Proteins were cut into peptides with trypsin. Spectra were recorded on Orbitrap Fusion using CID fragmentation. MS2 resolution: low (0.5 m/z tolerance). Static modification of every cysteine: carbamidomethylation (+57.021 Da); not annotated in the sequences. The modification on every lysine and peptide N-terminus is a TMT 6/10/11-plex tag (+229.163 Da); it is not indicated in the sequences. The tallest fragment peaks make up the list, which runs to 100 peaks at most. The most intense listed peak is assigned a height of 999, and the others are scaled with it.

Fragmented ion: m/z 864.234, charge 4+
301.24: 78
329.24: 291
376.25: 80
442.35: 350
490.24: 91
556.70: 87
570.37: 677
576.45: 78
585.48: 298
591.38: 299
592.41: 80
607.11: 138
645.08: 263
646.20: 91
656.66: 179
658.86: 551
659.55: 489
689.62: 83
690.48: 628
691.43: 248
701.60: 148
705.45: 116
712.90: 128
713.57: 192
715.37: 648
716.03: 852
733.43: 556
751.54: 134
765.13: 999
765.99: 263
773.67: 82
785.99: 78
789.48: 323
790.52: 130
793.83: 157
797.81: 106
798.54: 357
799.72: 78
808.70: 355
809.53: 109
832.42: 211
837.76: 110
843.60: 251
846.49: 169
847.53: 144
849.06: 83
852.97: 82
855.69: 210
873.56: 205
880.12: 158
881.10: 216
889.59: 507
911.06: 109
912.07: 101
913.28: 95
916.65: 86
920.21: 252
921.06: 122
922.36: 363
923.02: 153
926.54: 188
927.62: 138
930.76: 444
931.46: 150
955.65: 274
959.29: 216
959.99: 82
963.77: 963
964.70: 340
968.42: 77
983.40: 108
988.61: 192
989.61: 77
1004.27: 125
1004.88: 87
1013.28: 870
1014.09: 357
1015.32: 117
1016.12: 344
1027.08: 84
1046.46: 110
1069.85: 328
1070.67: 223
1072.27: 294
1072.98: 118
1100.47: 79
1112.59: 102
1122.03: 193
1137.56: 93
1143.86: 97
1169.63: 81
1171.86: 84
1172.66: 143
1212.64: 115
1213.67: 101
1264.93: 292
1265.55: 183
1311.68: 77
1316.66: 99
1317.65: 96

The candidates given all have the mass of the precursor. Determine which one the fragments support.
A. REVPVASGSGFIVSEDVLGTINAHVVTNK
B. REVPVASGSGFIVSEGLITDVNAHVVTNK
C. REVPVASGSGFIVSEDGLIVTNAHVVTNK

C; REVPVASGSGFIVSEDGLIVTNAHVVTNK.

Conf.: very high
Marked peaks: 765.13 -> b13^2+, 963.77 -> y16^2+, 1013.28 -> y17^2+, 715.37 -> b12^2+, 690.48 -> y4, 658.86 -> b11^2+, 889.59 -> b24^3+, 930.76 -> b16^2+, 922.36 -> b25^3+, 808.70 -> b14^2+, 1069.85 -> y18^2+, 789.48 -> y5, 591.38 -> y3, 585.48 -> b10^2+, 1072.27 -> b19^2+, 1264.93 -> b23^2+, 920.21 -> y15^2+, 691.43 -> y4 isotope, 959.29 -> b17^2+, 855.69 -> y14^2+, 926.54 -> y6, 927.62 -> y6 isotope, 790.52 -> y5 isotope, 1212.64 -> y9, 1112.59 -> b9, 1213.67 -> y9 isotope, 1316.66 -> b11, 1317.65 -> b11 isotope, 490.24 -> y2, 1171.86 -> y20^2+, 1169.63 -> b10, 592.41 -> y3 isotope, 376.25 -> y1, 968.42 -> b7, 1311.68 -> y10